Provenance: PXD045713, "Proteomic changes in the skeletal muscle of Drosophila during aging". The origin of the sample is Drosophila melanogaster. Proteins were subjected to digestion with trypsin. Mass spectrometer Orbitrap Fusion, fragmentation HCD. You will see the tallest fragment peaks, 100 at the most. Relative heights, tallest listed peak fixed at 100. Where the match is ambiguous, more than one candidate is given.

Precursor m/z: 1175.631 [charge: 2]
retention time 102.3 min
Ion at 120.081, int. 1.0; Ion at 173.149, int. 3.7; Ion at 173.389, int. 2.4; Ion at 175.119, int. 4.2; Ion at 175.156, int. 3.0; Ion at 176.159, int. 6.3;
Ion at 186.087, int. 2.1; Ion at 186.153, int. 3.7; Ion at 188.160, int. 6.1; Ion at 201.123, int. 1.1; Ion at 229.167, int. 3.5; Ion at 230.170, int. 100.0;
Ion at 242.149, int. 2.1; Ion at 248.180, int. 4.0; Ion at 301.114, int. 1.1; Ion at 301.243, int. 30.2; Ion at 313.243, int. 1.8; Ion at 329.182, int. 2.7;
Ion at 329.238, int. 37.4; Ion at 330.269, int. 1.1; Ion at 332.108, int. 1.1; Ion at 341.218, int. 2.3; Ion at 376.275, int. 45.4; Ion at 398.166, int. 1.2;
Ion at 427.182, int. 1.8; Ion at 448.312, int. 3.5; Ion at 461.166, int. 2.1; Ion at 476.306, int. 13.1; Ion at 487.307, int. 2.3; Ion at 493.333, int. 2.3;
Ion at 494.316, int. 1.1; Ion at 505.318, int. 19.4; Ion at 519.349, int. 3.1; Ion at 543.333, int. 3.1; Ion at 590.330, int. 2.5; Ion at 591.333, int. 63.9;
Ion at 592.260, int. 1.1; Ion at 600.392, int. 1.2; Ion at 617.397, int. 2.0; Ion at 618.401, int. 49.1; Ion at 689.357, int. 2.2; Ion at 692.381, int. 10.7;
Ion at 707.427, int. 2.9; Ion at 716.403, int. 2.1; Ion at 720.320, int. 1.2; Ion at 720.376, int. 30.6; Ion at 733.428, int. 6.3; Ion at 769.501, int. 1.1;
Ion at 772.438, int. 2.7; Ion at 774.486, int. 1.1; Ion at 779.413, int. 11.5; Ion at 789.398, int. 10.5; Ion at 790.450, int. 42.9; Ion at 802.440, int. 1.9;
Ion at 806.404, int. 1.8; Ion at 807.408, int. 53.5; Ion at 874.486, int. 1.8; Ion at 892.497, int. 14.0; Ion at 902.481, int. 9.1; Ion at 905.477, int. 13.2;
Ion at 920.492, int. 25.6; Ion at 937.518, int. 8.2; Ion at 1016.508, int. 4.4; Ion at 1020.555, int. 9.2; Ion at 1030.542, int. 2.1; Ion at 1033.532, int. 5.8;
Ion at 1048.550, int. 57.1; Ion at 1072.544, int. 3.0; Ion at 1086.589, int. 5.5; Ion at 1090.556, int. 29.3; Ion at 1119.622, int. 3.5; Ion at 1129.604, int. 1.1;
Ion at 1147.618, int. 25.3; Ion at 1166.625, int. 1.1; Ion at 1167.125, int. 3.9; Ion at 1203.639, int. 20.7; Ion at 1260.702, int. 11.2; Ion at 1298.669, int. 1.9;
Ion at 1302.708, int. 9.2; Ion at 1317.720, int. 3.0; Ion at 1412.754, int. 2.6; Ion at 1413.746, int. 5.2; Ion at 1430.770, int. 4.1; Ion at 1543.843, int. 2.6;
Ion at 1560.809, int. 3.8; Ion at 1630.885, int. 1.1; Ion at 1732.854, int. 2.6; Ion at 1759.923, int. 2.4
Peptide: [TMT6plex]-VFDESIQVLGQDGDLEK[TMT6plex] (confidence 99%)
Mods: a TMT 6/10/11-plex tag on the N-terminus and a TMT 6/10/11-plex tag on K17
Elemental formula: C98[13C]8H170N22[15N]2O35
Matched intensity: 90%
Cleavages seen: 16 of 16
Peak assignments:
- y1, 376.275
- y2, 505.318
- y3, 618.401
- y4, 733.428
- y5, 790.450
- y6, 905.477
- y7, 1033.532
- y8, 1090.556
- y9, 1203.639
- y10, 1302.708
- y11, 1430.770
- y12, 1543.843
- y13, 1630.885
- y14, 1759.923
- b1, 329.238
- b2, 476.306
- b3, 591.333
- b4, 720.376
- b5, 807.408
- b6, 920.492
- b7, 1048.550
- b8, 1147.618
- b9, 1260.702
- b10, 1317.720
- b12, 1560.809
- b14, 1732.854
- y2-H2O, 487.307
- y3-H2O, 600.392
- y4-NH3, 716.403
- y7-NH3, 1016.508
- y8-H2O, 1072.544
- y11-H2O, 1412.754
- y11-NH3, 1413.746
- b5-H2O, 789.398
- b6-H2O, 902.481
- b7-H2O, 1030.542
- b8-H2O, 1129.604
- a1, 301.243
- a2, 448.312
- a4, 692.381
- a5, 779.413
- a6, 892.497
- a7, 1020.555
- a8, 1119.622
- precursor-H2O^2, 1166.625
- precursor-NH3^2, 1167.125
- int(GQ), 186.087
- int(SI), 201.123
- int(IQ), 242.149
- int(GQD), 301.114
- int(SIQ), 329.182
- int(DES), 332.108
- int(IQV), 341.218
- imm F, 120.081
- intact tag, 230.170